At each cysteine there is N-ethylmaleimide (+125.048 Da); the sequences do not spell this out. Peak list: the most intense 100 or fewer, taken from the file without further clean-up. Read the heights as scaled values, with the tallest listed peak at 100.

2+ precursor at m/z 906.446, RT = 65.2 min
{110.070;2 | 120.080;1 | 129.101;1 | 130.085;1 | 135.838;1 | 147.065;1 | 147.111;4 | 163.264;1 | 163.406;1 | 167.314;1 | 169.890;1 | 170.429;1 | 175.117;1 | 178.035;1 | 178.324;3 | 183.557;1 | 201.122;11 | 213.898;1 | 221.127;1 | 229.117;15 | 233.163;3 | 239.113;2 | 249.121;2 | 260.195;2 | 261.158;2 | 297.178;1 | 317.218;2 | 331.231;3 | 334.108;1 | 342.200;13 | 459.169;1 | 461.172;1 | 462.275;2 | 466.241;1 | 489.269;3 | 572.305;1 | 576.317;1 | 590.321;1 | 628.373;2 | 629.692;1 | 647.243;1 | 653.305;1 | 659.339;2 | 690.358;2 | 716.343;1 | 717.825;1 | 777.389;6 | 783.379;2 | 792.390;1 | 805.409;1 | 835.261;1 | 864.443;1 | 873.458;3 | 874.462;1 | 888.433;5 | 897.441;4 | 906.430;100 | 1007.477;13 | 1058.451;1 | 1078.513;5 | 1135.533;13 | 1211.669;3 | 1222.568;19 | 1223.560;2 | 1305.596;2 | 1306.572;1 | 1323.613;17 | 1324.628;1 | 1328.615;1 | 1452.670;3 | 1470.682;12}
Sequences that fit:
1) DIIFTSGATESNNMAIK (firm)
Modified residues: none; Chemical formula: C77H126N20O28S; Share of listed intensity explained: 55%; Bonds covered: 14 of 16; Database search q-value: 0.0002; Order taken from the database: D1-I2, T9-E10
Peak annotations: y12 = 1222.568; y13 = 1323.613; b2 = 229.117; b3 = 342.200; y11 = 1135.533; y9 = 1007.477; y14 = 1470.682; a2 = 201.122; y7 = 777.389; y10 = 1078.513; b9-H2O = 888.433; precursor-H2O(2+) = 897.441; y1 = 147.111; b4 = 489.269; y3 = 331.231; y14-H2O = 1452.670; internal IF-CO = 233.163; internal IF = 261.158; y15-H2O(2+) = 783.379; y6 = 690.358; y2 = 260.195; y13-H2O = 1305.596; y4 = 462.275; b6-H2O = 659.339; internal FT = 249.121; y5 = 576.317; y13-NH3 = 1306.572; b5 = 590.321; b8 = 805.409; y13-H2O(2+) = 653.305; internal FT-CO = 221.127; immonium F = 120.080; y15(2+) = 792.390; y1-NH3 = 130.085; b5-H2O = 572.305; y1-H2O = 129.101

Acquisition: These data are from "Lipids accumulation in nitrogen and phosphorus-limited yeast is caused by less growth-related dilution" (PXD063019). Species in the dataset: Yarrowia lipolytica and Rhodotorula toruloides. Sample conditions: strain: IFO0880; material: cells; method: label-free data-dependent acquisition, Orbitrap Fusion Lumos. Protease: trypsin. How were the ions fragmented? By HCD.